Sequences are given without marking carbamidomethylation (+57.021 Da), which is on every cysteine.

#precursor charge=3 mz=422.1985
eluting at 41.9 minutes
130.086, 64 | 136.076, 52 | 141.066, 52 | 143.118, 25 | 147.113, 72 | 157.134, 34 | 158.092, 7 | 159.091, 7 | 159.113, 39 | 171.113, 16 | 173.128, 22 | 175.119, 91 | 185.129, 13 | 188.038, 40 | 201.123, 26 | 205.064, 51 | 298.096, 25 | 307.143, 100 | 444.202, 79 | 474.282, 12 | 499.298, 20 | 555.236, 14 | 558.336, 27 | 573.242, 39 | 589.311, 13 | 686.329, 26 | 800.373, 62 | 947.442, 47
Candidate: LGM(ox)FNIQ(deam)HCK
Match confidence: almost certain, 99%
Not ruled out: none
Formula: C54H85N15O16S2 | Theoretical neutral mass: 1263.5740 Da | Matched intensity: 58% | Bonds covered: 8 of 9 | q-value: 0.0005 | Protein's organism: Homo sapiens | Residues whose order the peaks leave open: L1-G2
Ion assignments: y1 at 147.113, y2 at 307.143, y3 at 444.202, y4 at 573.242, y5 at 686.329, y6 at 800.373, y7 at 947.442, b2 at 171.113, y1-NH3 at 130.086, y4-H2O at 555.236, a2 at 143.118, GM(ox) internal at 205.064, HC internal at 298.096

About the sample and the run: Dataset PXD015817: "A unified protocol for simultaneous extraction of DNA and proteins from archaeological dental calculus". Source species: Homo sapiens. Sample conditions: material: archaeological dental calculus. Digestion: trypsin. Analysis was carried out on Q Exactive.